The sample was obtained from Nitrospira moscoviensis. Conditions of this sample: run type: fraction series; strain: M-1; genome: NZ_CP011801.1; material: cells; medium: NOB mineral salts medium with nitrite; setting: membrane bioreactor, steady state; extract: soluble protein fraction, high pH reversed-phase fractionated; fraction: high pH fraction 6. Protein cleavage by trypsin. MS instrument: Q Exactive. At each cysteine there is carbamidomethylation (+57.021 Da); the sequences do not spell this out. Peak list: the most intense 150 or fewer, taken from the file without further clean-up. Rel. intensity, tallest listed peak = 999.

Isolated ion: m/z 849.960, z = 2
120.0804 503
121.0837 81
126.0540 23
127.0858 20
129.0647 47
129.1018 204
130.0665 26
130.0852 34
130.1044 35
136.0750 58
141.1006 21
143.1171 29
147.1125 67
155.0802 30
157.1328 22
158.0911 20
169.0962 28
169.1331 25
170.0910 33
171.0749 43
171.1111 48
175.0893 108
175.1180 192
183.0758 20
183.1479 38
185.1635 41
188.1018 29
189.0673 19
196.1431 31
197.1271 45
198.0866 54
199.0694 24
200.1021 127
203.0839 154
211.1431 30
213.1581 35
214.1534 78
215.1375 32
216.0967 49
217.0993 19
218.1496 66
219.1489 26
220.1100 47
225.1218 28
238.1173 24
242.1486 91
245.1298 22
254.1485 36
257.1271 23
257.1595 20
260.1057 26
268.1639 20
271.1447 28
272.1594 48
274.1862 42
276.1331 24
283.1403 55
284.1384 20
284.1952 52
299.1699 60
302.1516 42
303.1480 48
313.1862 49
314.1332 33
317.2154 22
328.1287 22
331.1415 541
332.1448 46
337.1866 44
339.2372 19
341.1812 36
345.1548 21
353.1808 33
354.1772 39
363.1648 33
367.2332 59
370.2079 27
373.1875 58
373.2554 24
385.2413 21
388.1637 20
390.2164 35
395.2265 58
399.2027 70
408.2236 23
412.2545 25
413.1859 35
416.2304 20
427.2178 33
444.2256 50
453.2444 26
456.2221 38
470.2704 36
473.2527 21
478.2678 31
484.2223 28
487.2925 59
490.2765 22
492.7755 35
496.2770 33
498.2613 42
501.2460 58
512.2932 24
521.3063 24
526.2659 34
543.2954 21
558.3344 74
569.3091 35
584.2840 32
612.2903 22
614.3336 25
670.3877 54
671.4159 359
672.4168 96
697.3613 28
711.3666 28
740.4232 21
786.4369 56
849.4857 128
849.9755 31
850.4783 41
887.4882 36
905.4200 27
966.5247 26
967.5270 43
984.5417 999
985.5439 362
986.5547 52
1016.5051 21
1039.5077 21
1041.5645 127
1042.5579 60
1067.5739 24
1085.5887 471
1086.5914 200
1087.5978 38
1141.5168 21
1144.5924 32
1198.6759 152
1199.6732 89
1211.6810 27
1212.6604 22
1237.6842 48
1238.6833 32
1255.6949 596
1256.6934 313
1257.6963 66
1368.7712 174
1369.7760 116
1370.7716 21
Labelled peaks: 175.1180 (y1 +R), 274.1862 (y2 +V), 373.2554 (y3 +V), 487.2925 (y4 +N), 558.3344 (y5 +A), 671.4159 (y6 +I), 786.4369 (y7 +D), 887.4882 (y8 +T), 984.5417 (y9 +P), 492.7755 (y9^2), 1085.5887 (y10 +T), 543.2954 (y10^2), 1198.6759 (y11 +L), 1255.6949 (y12 +G), 1368.7712 (y13 +L), 203.0839 (b2 +MA), 331.1415 (b3 +Q), 444.2256 (b4 +L), 501.2460 (b5 +G), 614.3336 (b6 +L), 158.0911 (y1-17), 257.1595 (y2-17), 470.2704 (y4-17), 966.5247 (y9-18), 1067.5739 (y10-18), 1237.6842 (y12-18), 484.2223 (b5-17), 697.3613 (b7-18), 175.0893 (a2), 303.1480 (a3), 416.2304 (a4), 473.2527 (a5), 143.1171 (int(LG-28)), 171.1111 (int(LG)), 197.1271 (int(LT-18)), 200.1021 (int(AQ)), 214.1534 (int(QL-28)), 215.1375 (int(LT)), 242.1486 (int(QL)), 254.1485 (int(GLT-18)), 272.1594 (int(GLT)), 284.1952 (int(LGL)), 299.1699 (int(QLG)), 313.1862 (int(AQL)), 314.1332 (int(PTD)), 370.2079 (int(AQLG)), 385.2413 (int(LGLT)), 412.2545 (int(QLGL)), 427.2178 (int(PTDI)), 332.1448 (b3 isotope), 672.4168 (y6 isotope), 985.5439 (y9 isotope), 986.5547 (y9 2nd isotope), 1086.5914 (y10 isotope), 1087.5978 (y10 2nd isotope), 1199.6732 (y11 isotope), 1238.6833 (y12-18 isotope), 1256.6934 (y12 isotope), 1257.6963 (y12 2nd isotope), 1369.7760 (y13 isotope), 1370.7716 (y13 2nd isotope)
Top candidate: MAQLGLTPTDIANVVR
How sure: high
PTMs: none
Theoretical neutral mass: 1697.9134 Da
Matched intensity: 64%
Bond coverage: 14 of 15
Source protein: Multidrug efflux system protein (NITMOv2_0025, A0A0K2G6J6)
Residues: 195-210
Species: Nitrospira moscoviensis
Measured neutral mass: 1697.905 Da
Stretches of unproven order: M1-A2